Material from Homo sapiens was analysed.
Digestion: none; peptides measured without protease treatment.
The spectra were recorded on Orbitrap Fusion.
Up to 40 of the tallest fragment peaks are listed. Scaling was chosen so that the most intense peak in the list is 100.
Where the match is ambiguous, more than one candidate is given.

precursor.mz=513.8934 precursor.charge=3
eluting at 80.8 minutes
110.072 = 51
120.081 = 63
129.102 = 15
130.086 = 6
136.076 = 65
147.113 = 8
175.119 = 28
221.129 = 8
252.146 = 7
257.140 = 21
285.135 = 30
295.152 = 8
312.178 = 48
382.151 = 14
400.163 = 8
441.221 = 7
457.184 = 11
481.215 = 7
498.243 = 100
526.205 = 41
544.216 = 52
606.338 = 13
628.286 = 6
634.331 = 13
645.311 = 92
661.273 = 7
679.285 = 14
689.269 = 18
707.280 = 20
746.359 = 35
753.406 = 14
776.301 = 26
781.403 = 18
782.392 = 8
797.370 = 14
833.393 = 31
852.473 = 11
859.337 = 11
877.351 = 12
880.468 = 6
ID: HFDGSYSTFGEHR
Conf.: 99%
Chemical formula: C68H90N20O22; Monoisotopic mass: 1538.6539 Da; Error: +2.9 ppm; Matched intensity: 84%; Bond coverage: 11 of 12; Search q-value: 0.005
Fragment matches: 175.119 y1, 312.178 y2, 441.221 y3, 498.243 y4, 645.311 y5, 746.359 y6, 833.393 y7, 285.135 b2, 400.163 b3, 457.184 b4, 544.216 b5, 707.280 b6, 295.152 y2-17, 481.215 y4-17, 628.286 y5-17, 382.151 b3-18, 526.205 b5-18, 689.269 b6-18, 776.301 b7-18, 877.351 b8-18, 257.140 a2, 679.285 a6, 110.072 immonium H, 120.081 immonium F, 136.076 immonium Y